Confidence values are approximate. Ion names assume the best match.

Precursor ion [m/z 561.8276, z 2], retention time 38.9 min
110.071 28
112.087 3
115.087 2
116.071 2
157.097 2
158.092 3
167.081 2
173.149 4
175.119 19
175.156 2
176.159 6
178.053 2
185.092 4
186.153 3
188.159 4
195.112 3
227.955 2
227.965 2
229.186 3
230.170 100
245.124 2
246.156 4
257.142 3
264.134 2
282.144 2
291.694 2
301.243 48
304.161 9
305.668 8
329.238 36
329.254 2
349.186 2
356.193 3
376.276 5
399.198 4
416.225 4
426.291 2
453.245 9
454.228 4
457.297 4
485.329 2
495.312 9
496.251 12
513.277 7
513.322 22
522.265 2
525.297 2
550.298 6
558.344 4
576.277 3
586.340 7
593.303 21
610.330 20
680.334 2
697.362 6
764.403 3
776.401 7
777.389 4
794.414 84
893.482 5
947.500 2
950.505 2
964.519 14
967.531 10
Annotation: [(175.119, "y1"), (416.225, "y4"), (513.277, "y5"), (257.142, "y5^2"), (610.330, "y6"), (305.668, "y6^2"), (697.362, "y7"), (349.186, "y7^2"), (794.414, "y8"), (329.238, "b1"), (426.291, "b2"), (513.322, "b3"), (158.092, "y1-NH3"), (245.124, "y2-NH3"), (399.198, "y4-NH3"), (496.251, "y5-NH3"), (593.303, "y6-NH3"), (680.334, "y7-NH3"), (776.401, "y8-H2O"), (777.389, "y8-NH3"), (495.312, "b3-H2O"), (301.243, "a1"), (485.329, "a3"), (157.097, "int PS-CO"), (167.081, "int PS-H2O"), (185.092, "int PS"), (195.112, "int PP"), (264.134, "int PSP-H2O"), (282.144, "int PSP"), (112.087, "imm R-NH3"), (230.170, "intact tag")]
Top hit: [+229.1629]-VPSPPPGSR
How sure: 99%
Molecular formula: C47[13C]4H84N13[15N]O14 | Calculated mass: 1121.6396 Da | Matched intensity: 73%

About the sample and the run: The sample was obtained from Drosophila melanogaster. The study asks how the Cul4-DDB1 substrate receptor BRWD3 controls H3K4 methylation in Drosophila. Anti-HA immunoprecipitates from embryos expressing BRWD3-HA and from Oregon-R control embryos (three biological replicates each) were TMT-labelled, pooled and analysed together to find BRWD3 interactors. The protease here was trypsin. Acquisition details: instrument Orbitrap Fusion, fragmentation HCD.